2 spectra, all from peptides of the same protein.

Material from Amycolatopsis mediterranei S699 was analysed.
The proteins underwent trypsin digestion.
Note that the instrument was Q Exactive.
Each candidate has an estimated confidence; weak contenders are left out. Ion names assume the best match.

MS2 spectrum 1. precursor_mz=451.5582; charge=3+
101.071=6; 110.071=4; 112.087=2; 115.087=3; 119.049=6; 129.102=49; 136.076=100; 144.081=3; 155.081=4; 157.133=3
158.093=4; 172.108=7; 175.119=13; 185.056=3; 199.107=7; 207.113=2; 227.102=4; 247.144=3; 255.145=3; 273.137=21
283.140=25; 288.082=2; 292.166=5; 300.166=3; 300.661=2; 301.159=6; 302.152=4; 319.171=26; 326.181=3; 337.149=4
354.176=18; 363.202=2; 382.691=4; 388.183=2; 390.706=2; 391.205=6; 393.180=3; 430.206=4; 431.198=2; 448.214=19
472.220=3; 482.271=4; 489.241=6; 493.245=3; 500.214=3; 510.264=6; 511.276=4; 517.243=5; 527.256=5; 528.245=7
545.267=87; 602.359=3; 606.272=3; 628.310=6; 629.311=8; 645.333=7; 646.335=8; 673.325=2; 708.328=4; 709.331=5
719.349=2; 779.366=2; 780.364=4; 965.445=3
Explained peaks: 175.12 (y1 +R), 319.17 (y3 +GS), 448.21 (y4 +E), 545.27 (y5 +P), 273.14 (y5^2+), 708.33 (y6 +Y), 779.37 (y7 +A), 292.17 (b2 +YK), 645.33 (b6), 158.09 (y1-NH3), 301.16 (y3-H2O), 430.21 (y4-H2O), 527.26 (y5-H2O), 528.25 (y5-NH3), 628.31 (b6-NH3), 155.08 (internal-PG), 199.11 (internal-PE-CO), 227.10 (internal-PE), 283.14 (internal-PGQ), 354.18 (internal-PGQA), 517.24 (internal-PGQAY), 101.07 (imm(Q)), 112.09 (imm(R-NH3)), 136.08 (imm(Y))
Sequences that fit:
#1 YKPGQAYPEGSR (confidence 0.98)

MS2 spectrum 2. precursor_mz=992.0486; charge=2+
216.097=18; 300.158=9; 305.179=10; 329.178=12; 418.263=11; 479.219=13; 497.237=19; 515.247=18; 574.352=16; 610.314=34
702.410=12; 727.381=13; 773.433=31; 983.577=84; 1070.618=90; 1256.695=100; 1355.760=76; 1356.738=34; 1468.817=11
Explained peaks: 305.18 (y3 +TGK), 418.26 (y4 +L), 574.35 (y6 +GV), 702.41 (y7 +Q), 983.58 (y10 +PIA), 1070.62 (y11 +S), 1256.70 (y12 +W), 1355.76 (y13 +V), 300.16 (b3 +EGL), 515.25 (b5 +SQ), 497.24 (b5-H2O), 610.31 (b6-H2O), 216.10 (internal-SQ), 329.18 (internal-LSQ)
Sequences that fit:
#1 EGLSQIVWSPIAQGVLTGK (confidence 0.99)

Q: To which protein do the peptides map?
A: Aldo/keto reductase (RAM_11130, A0A9R0NU85).

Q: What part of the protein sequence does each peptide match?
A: EGLSQIVWSPIAQGVLTGK (198-216), YKPGQAYPEGSR (217-228).

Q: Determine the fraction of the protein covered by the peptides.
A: In residues: 31 of 329, or 9%.